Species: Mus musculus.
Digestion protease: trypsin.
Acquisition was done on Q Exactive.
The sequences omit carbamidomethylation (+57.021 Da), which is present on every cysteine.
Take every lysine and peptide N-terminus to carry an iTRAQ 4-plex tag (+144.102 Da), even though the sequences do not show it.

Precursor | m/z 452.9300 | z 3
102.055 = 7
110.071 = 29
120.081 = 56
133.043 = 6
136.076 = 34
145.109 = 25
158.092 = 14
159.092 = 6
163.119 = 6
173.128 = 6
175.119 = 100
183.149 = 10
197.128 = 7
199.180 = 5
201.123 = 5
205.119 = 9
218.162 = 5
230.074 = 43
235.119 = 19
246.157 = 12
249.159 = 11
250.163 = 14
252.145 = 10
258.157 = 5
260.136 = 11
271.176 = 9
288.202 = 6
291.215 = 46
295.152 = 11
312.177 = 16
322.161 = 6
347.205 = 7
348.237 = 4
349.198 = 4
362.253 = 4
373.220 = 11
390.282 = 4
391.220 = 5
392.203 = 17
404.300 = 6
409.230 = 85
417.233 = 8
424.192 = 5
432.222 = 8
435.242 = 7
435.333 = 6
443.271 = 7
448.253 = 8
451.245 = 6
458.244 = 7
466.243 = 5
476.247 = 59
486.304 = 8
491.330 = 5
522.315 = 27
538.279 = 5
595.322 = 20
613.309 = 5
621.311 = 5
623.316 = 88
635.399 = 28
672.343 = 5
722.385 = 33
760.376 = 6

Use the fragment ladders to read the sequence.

Precursor m/z 452.9300, charge 3+, neutral mass 1355.768 Da.

In the y series, reading runs from the C-terminus and begins at water plus a proton (19.018):
y1 175.119: +156.101 = R
y2 312.177: +137.058 = H
y3 409.230: +97.053 = P
y4 522.315: +113.085 = L/I
y5 635.399: +113.084 = L/I
What remains between the final y ion and the whole peptide (MH+)? 721.38 = a stretch that the mass alone does not identify

b-ion series, N-terminus onward, starting at 1.007 (a proton):
b1 246.157: +245.150 = T with the terminal +144.10
b2 347.205: +101.048 = T
b3 476.247: +129.042 = E
b4 623.316: +147.069 = F
b5 722.385: +99.069 = V

The peptide comes out as TTEFVILPHR, calculated mass 1355.768 Da. The steps do not tell L from I, so the letters chosen there are not shown by the ladders.

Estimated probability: 99%
Identified fragments:
y1 +R: 175.119
y2 +H: 312.177
y3 +P: 409.230
y3 2+: 205.119
y4 +L: 522.315
y5 +I: 635.399
b1 +T: 246.157
b2 +T: 347.205
b3 +E: 476.247
b4 +F: 623.316
b5 +V: 722.385
y1-NH3: 158.092
y2-NH3: 295.152
y3-H2O: 391.220
y3-NH3: 392.203
a1: 218.162
a3: 448.253
a4: 595.322
int. PH: 235.119
imm. E: 102.055
imm. H: 110.071
imm. F: 120.081
tag ion: 145.109